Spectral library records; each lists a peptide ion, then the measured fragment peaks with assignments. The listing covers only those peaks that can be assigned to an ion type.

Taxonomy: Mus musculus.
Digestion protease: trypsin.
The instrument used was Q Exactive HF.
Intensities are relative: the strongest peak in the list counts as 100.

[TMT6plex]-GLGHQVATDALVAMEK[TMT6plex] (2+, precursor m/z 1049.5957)
110.072;14 "imm. H"
195.088;6 "int GH"
230.171;100 "cleaved tag"
259.197;5 "a1"
266.125;6 "int HQ"
287.192;24 "b1"
288.121;4 "int ATD"
323.147;7 "int GHQ"
359.158;5 "int ATDA"
372.281;22 "a2"
376.276;50 "y1"
400.276;21 "b2"
429.302;4 "a3"
436.230;5 "int LGHQ"
457.298;31 "b3"
487.308;4 "y2-H2O"
505.319;22 "y2"
554.802;13 "b9^2+"
566.362;36 "a4"
590.321;10 "b10^2+"
594.357;41 "b4"
636.360;22 "y3"
694.421;17 "a5"
707.397;33 "y4"
722.416;53 "b5"
793.490;9 "a6"
806.466;14 "y5"
821.485;23 "b6"
892.527;11 "b7"
919.550;6 "y6"
975.562;3 "b8-H2O"
990.588;13 "y7"
1091.580;3 "b9-NH3"
1105.615;4 "y8"
1108.598;23 "b9"
1179.634;11 "b10"
1206.659;4 "y9"
1264.727;3 "a11"
1277.700;7 "y10"
1292.718;10 "b11"
1376.766;5 "y11"
1391.789;4 "b12"
P(correct): 99%

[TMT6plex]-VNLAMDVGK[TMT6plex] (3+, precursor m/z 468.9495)
104.053;24 "imm. M"
175.090;3 "int AM-CO"
187.108;14 "int DV-CO"
203.085;2 "int AM"
215.103;1 "int DV"
219.080;2 "int MD-CO"
230.170;37 "cleaved tag"
247.075;9 "int MD"
301.244;11 "a1"
318.112;1 "int AMD"
329.239;21 "b1"
376.276;14 "y1"
415.287;8 "a2"
433.298;100 "y2"
443.282;87 "b2"
528.372;37 "a3"
532.366;22 "y3"
556.366;69 "b3"
599.409;8 "a4"
610.375;2 "b4-NH3"
627.404;45 "b4"
629.387;1 "y4-H2O"
647.393;17 "y4"
758.444;4 "b5"
760.420;1 "y5-H2O"
778.434;5 "y5"
873.471;18 "b6"
P(correct): 99%

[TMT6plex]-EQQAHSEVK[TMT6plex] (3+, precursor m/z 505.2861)
101.072;6 "imm. Q"
110.072;100 "imm. H"
181.108;3 "int AH-CO"
209.104;4 "int AH"
217.083;3 "int SE"
225.098;4 "int HS"
230.170;28 "cleaved tag"
331.218;3 "a1"
359.213;14 "b1"
376.276;29 "y1"
405.738;3 "y5-H2O^2+"
412.218;4 "b5^2+"
446.729;3 "b6-H2O^2+"
455.732;3 "b6^2+"
459.278;4 "a2"
475.345;18 "y2"
487.272;23 "b2"
499.282;2 "precursor-H2O^3+"
511.252;1 "b7-H2O^2+"
520.255;2 "b7^2+"
586.379;3 "y3-H2O"
587.335;15 "a3"
604.388;11 "y3"
615.331;49 "b3"
658.373;12 "a4"
669.344;2 "b4-NH3"
673.411;3 "y4-H2O"
686.368;30 "b4"
691.420;28 "y4"
810.470;2 "y5-H2O"
828.480;3 "y5"
P(correct): 99%